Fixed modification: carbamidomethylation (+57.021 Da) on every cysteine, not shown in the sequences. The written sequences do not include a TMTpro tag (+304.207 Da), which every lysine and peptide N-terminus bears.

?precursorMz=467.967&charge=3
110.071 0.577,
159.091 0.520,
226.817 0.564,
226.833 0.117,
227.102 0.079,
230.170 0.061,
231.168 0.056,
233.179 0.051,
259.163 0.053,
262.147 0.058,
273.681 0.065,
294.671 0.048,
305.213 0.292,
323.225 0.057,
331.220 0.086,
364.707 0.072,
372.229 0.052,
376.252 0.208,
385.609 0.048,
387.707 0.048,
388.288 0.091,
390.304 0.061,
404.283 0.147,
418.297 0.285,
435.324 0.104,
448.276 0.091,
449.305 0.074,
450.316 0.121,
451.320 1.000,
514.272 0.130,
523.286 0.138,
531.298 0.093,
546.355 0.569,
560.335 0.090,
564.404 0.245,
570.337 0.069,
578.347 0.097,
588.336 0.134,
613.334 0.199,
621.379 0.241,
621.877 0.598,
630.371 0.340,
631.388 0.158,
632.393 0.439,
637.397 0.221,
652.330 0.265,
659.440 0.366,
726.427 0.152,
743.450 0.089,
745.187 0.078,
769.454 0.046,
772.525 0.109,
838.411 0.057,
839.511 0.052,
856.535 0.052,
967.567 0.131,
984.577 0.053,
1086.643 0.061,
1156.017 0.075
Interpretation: LQIIVAERR, confident, 99%
Molecular formula: C56[13C]7H113N17[15N]2O16 | Calculated mass: 1400.8788 Da | Intensity explained: 29% | Bonds covered: 6 of 8 | Neutral mass: 1400.879 Da | Residues the ladder does not order: A6-E7
Annotation:
mz,ion
305.213,intact tag
331.220,y2
372.229,y6 2+
390.304,a1
418.297,b1
514.272,y4-NH3
531.298,y4
546.355,b2
613.334,y5-NH3
630.371,y5
659.440,b3
726.427,y6-NH3
743.450,y6
772.525,b4
839.511,y7-NH3
856.535,y7
967.567,y8-NH3

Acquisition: The protease used was trypsin. Instrument used: Orbitrap Fusion Lumos.